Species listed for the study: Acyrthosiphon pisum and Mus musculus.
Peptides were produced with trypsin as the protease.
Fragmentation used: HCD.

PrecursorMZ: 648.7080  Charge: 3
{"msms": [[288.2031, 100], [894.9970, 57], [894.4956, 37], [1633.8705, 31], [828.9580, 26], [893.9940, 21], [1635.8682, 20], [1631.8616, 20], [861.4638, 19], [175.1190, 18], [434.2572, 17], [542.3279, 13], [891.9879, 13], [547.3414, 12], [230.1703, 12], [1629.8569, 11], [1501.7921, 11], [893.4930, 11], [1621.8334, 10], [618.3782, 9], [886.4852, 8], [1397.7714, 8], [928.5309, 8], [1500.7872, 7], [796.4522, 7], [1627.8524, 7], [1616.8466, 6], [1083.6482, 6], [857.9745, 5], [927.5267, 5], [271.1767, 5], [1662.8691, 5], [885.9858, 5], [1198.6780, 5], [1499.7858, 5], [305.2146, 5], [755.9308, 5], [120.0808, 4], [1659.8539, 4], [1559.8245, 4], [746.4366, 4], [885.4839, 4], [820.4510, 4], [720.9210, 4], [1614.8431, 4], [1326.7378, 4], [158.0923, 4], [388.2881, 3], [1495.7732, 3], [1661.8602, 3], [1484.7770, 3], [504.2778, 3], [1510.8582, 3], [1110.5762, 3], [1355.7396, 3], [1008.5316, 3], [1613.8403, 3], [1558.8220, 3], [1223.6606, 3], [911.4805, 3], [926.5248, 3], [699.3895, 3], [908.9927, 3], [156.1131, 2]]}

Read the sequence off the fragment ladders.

The 3+ precursor ion, m/z 648.7080, has neutral mass 1943.102 Da.

From a start of water plus a proton (19.018), the y ions read from the C-terminal end:
y1 175.1190: +156.1012 = R
y2 288.2031: +113.0841 = L/I
y4 504.2778: +216.0747 = maybe D + T, or E + S; order not shown
y6 1083.6482: +579.3704 = maybe F + K(+304.21); order not shown
y7 1198.6780: +115.0298 = D
y8 1326.7378: +128.0598 = Q
y9 1397.7714: +71.0336 = A
y10 1510.8582: +113.0868 = L/I
Gap between the last y ion and the whole peptide (MH+): 433.25 = E with the terminal +304.21

b series | from N-terminus | start H+ (1.007):
b1 434.2572: +433.2499 = E with the terminal +304.21
b2 547.3414: +113.0842 = L/I
b3 618.3782: +71.0368 = A
b4 746.4366: +128.0584 = Q
b5 861.4638: +115.0272 = D
b6 1008.5316: +147.0678 = F

The complement of y 504.2778 lies 432.31 from b 1008.5316: K(+304.21)

What the steps support is [+304.2071]-ELAQDFK[+304.2071][216.0747]LR; they leave the rest open. Mass does not tell L from I, so L stands for either.

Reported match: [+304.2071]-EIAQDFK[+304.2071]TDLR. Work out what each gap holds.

TD weighs 216.075, for the gap of 216.0747.
Peptide mass: 1943.097 Da (calculated).

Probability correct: 99%
Peak assignments: 120.0808 [imm F], 158.0923 [y1-NH3], 175.1190 [y1], 271.1767 [y2-NH3], 288.2031 [y2], 305.2146 [intact tag], 434.2572 [b1], 504.2778 [y4], 542.3279 [y6^2], 547.3414 [b2], 618.3782 [b3], 699.3895 [y9^2], 720.9210 [b7^2], 746.4366 [b4], 755.9308 [y10^2], 796.4522 [internal-DFK[+304.2071]T], 820.4510 [b9-NH3^2], 828.9580 [b9^2], 861.4638 [b5], 1008.5316 [b6], 1083.6482 [y6], 1198.6780 [y7], 1326.7378 [y8], 1397.7714 [y9], 1510.8582 [y10]